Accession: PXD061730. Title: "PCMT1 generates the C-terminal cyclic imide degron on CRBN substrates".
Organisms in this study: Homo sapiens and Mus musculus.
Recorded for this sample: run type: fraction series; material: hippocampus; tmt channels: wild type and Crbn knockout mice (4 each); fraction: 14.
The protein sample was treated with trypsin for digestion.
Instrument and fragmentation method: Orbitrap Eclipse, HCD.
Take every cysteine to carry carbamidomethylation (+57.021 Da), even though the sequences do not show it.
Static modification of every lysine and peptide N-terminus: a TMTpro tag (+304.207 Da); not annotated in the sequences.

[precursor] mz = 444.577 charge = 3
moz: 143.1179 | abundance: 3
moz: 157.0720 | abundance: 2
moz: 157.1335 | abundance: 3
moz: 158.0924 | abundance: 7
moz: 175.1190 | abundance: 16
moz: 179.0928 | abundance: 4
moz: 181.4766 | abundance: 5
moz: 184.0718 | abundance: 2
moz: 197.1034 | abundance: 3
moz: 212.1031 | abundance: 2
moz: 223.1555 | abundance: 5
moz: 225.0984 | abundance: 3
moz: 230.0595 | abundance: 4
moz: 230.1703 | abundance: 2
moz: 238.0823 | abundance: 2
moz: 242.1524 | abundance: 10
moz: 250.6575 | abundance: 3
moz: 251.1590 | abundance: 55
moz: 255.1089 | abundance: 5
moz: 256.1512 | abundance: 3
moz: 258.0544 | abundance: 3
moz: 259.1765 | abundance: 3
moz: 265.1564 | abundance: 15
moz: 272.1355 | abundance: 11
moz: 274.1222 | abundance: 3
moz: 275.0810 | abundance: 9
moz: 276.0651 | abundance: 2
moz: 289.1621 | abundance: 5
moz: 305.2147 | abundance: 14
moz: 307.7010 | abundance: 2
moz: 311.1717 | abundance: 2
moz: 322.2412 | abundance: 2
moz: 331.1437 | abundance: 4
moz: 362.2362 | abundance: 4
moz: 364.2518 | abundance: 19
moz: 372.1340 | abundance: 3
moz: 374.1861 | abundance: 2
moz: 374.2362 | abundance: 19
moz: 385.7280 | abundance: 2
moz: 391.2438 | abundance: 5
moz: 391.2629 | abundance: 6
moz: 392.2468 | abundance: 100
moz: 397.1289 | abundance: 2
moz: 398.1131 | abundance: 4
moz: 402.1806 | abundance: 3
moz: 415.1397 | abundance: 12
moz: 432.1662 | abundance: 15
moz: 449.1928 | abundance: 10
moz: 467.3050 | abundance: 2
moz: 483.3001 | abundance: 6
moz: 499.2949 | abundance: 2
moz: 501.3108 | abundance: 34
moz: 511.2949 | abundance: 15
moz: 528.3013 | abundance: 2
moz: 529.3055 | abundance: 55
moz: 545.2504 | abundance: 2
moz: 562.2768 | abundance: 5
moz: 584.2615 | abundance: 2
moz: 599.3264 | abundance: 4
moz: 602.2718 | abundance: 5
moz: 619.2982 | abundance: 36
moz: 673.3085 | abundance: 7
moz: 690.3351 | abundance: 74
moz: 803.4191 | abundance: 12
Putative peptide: SHIAGLCNR [99%]
Theoretical neutral mass: 1330.7100 Da; Intensity explained: 72%; Bond coverage: 8 of 8; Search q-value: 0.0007; Specificity: one end was not made by the enzyme
Peak labels: 158.0924 -> y1-NH3; 175.1190 -> y1; 225.0984 -> y3²⁺; 242.1524 -> internal-IAG; 256.1512 -> b2-H2O²⁺; 265.1564 -> b2²⁺; 272.1355 -> y2-NH3; 274.1222 -> internal-LC; 275.0810 -> internal-CN; 289.1621 -> y2; 305.2147 -> tag ion; 331.1437 -> internal-GLC; 364.2518 -> a1; 385.7280 -> b5²⁺; 392.2468 -> b1; 402.1806 -> internal-AGLC; 432.1662 -> y3-NH3; 449.1928 -> y3; 501.3108 -> a2; 511.2949 -> b2-H2O; 529.3055 -> b2; 545.2504 -> y4-NH3; 562.2768 -> y4; 602.2718 -> y5-NH3; 619.2982 -> y5; 673.3085 -> y6-NH3; 690.3351 -> y6; 803.4191 -> y7